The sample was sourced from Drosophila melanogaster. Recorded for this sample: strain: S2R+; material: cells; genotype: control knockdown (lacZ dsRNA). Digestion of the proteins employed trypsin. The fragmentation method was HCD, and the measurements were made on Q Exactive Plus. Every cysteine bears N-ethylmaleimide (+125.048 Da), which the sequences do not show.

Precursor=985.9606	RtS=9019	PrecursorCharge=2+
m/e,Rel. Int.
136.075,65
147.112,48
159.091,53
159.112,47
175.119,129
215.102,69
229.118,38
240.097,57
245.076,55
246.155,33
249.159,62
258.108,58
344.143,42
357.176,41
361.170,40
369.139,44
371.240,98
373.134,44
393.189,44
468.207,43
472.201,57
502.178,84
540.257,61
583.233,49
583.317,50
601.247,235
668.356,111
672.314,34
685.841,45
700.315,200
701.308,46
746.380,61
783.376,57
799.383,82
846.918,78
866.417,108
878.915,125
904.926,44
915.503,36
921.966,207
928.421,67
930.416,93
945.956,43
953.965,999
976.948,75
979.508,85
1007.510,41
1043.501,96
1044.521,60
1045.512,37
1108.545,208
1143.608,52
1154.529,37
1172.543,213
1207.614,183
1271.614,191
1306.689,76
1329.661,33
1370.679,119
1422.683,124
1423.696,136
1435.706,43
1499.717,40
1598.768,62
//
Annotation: 175.119 y1; 246.155 y2; 393.189 y3; 540.257 y4; 668.356 y5; 783.376 y6; 930.416 y7; 1043.501 y8; 1172.543 y9; 1271.614 y10; 1370.679 y11; 685.841 y11^2; 1499.717 y12; 878.915 y14^2; 215.102 b2; 344.143 b3; 472.201 b4; 601.247 b5; 700.315 b6; 799.383 b7; 928.421 b8; 866.417 y7-CH4SO; 979.508 y8-CH4SO; 1108.545 y9-CH4SO; 1154.529 y9-H2O; 1207.614 y10-CH4SO; 846.918 y14-CH4SO^2; 583.233 b5-H2O; 672.314 a6; 953.965 parent-CH4SO^2; 976.948 parent-H2O^2; 357.176 int. QEV; 373.134 int. DEQ; 502.178 int. DEQE
ID: VDEQEVVEIM[+15.9949]DKFM[+15.9949]AR
Assignment confidence: 99%
Mods: oxidation on M10 and oxidation on M14; Molecular formula: C83H135N21O30S2; Monoisotopic mass: 1969.9125 Da; Mass error: -3.0 ppm; Backbone bonds with an ion: 14 of 15; Neutral mass: 1969.907 Da